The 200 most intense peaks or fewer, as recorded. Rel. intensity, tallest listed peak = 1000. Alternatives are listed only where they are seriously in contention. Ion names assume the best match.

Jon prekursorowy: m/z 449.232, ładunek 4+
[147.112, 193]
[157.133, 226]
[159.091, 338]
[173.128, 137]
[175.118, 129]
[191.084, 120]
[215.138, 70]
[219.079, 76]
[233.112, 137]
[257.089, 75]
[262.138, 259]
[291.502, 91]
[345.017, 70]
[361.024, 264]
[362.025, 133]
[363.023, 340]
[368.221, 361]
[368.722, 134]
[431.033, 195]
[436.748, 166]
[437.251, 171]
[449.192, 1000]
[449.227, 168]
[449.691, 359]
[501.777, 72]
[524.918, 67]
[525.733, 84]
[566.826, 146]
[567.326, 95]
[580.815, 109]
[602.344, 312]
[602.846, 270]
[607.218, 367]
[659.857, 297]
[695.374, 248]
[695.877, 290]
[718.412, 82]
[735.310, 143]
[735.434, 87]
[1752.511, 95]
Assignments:
immonium W	159.091
y1	175.118
y7+++	291.502
y6++	368.221
y6++ M+1	368.722
y7++	436.748
y7++ M+1	437.251
p++++	449.227
y9++	566.826
y9++ M+1	567.326
y10++	602.344
y10++ M+1	602.846
y11++	659.857
y12++	695.374
y12++ M+1	695.877
y6-NH3	718.412
y6	735.434
Putative peptide: WSMADAFLHPVAHRR (confidence 0.99)
Mods: none; Molecular formula: C81H120N26O19S; Monoisotopic mass: 1792.8944 Da; Backbone bonds with an ion: 7 of 14; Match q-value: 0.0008; Observed mass: 1792.899 Da

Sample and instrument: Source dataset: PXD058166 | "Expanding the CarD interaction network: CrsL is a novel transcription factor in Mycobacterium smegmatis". The sample analysed here came from Mycolicibacterium smegmatis. Conditions of this sample: material: cells; genotype: wild type (untagged); time: stationary phase (24 h); medium: Middlebrook 7H9 with 0.2% glycerol and 0.05% Tween 80; extract: anti-FLAG immunoprecipitation eluate. The digest was prepared with trypsin. Precursors were fragmented using HCD; instrument: Orbitrap Fusion Lumos.